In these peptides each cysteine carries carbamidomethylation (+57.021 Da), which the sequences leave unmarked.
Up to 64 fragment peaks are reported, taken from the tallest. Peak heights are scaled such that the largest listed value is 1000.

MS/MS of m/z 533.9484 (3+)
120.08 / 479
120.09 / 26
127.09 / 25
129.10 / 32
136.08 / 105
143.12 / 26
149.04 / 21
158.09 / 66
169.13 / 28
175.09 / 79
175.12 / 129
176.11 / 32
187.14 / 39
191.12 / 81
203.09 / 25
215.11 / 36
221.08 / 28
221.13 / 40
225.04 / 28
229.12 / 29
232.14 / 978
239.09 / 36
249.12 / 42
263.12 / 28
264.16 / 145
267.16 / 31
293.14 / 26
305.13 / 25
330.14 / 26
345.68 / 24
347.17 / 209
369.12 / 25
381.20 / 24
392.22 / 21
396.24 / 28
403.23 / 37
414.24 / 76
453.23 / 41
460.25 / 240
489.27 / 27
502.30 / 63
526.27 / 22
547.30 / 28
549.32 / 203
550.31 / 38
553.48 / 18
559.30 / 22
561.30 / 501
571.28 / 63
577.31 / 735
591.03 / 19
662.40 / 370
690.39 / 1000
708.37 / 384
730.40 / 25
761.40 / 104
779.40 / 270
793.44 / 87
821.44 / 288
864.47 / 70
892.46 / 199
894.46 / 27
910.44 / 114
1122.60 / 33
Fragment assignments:
mz,ion
175.12,y1 +R
232.14,y2 +G
347.17,y3 +D
460.25,y4 +L
561.30,y5 +T
708.37,y6 +F
779.40,y7 +A
910.44,y8 +M
414.24,b4
577.31,b5 +Y
690.39,b6 +I
821.44,b7 +M
892.46,b8 +A
158.09,y1-NH3
215.11,y2-NH3
330.14,y3-NH3
345.68,y6-H2O++
761.40,y7-H2O
381.20,y7-H2O++
120.08,b2-NH3++
396.24,b4-H2O
559.30,b5-H2O
549.32,a5
662.40,a6
793.44,a7
864.47,a8
175.09,MA-CO internal
203.09,MA internal
221.13,FT-CO internal
229.12,LD internal
249.12,FT internal
136.08,imm Y
Suggested sequence: RVASYIMAFTLDGR
Estimated confidence: confident
Modifications: none | Calculated mass: 1598.8239 Da | Share of listed intensity explained: 86% | Bonds covered: 10 of 13 | Source protein: Soluble calcium-activated nucleotidase 1 (CANT1, Q8WVQ1) | Neutral mass: 1598.823 Da | Residues the ladder does not order: R1-S4

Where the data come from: The sample analysed here came from Homo sapiens. The technique used to fragment the peptides was HCD.